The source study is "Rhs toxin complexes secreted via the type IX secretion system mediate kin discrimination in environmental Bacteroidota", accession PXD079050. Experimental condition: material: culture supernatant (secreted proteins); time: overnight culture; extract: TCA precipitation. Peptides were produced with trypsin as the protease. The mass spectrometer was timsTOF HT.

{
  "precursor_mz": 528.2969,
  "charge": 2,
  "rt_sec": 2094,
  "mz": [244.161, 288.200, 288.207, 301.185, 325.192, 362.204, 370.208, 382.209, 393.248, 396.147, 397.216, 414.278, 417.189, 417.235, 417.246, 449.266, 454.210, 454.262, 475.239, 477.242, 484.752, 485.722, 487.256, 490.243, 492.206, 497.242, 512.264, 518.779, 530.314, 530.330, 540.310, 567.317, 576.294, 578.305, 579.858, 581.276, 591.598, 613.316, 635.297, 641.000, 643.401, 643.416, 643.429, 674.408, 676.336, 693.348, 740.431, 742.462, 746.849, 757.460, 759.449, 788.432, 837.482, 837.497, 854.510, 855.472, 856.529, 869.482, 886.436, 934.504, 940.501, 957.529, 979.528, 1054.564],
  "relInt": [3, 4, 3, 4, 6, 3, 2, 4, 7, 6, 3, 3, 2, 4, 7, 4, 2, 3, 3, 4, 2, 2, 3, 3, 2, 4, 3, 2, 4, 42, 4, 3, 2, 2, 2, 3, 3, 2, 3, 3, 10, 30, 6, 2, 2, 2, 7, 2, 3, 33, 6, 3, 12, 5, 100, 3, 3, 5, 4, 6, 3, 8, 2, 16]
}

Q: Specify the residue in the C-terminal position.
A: Arginine [R].

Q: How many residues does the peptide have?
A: It has 9 residues.

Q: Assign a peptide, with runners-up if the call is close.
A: SNPNIIELR
ID confidence: almost certain
Lower-ranked matches: none

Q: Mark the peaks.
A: 288.200 -> y2, 396.147 -> b4-NH3, 417.246 -> y3, 530.330 -> y4, 567.317 -> PNIIE internal, 643.416 -> y5, 740.431 -> y6-NH3, 757.460 -> y6, 837.482 -> y7-NH3, 854.510 -> y7